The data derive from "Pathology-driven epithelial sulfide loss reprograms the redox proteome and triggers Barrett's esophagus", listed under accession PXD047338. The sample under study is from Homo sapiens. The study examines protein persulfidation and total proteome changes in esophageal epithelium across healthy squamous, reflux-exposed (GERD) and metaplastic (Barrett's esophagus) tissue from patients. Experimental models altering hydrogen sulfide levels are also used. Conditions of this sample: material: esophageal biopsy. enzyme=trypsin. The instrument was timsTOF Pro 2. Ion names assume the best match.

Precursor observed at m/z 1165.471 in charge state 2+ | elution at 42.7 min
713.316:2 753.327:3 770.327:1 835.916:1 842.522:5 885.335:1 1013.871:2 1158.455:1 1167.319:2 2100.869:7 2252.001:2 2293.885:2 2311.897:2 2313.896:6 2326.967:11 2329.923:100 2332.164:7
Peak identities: 713.316 [b7+]; 770.327 [b8+]; 2100.869 [y20+]; 2329.923 [parent+]
Best hit: NDPDSALGN(deam)GSGEFSQNSM(ox)EEK
Certainty: long shot
Next best: NDPDSALGNGSGEFSQN(deam)SM(ox)EEK (long shot)